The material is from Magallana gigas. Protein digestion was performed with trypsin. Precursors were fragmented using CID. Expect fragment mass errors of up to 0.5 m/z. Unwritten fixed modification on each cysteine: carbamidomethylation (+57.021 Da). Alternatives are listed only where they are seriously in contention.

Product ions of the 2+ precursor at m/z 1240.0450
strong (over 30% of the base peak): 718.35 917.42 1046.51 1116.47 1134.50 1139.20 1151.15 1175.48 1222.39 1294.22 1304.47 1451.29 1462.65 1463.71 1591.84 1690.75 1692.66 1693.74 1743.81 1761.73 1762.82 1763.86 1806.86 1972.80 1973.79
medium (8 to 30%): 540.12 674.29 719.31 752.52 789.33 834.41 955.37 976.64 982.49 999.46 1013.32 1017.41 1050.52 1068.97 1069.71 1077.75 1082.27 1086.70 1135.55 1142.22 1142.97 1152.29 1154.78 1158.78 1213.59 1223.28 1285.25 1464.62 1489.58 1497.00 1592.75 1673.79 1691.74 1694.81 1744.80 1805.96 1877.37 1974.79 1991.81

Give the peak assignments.
m/z 718.35: y_6
m/z 1692.66: y_15
m/z 1761.73: b_17
m/z 1762.82: b_17 iso1
m/z 1462.65: y_13
m/z 1463.71: y_13 iso1
m/z 1693.74: y_15 iso1
m/z 1591.84: y_14
m/z 1046.51: y_9
m/z 1690.75: b_16
m/z 1151.15: b_22²⁺
m/z 1175.48: y_10 or b_12
m/z 1304.47: y_11
m/z 917.42: y_8
m/z 1139.20: y_21²⁺
m/z 1086.70: b_21²⁺
m/z 789.33: y_7
m/z 719.31: y_6 iso1
m/z 1082.27: y_20²⁺
m/z 1592.75: y_14 iso1
m/z 1805.96: y_16
m/z 1017.41: b_10
m/z 1691.74: b_16 iso1
m/z 674.29: b_7
m/z 999.46: b_10-H2O

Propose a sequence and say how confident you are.
* TTNGDNALTEGTEEEKAPIAEEC [99%]

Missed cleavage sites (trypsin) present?
1 skipped, after K16.

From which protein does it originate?
Glutamate receptor U1 (CGI_10003728, K1RDQ6), residues 507 to 529; it is shared, with other genes numbering 1.

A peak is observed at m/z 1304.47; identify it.
The ion y_11 gives the peak at m/z 1304.47; it corresponds to the last 11 residues (EEEKAPIAEEC), charge 1+.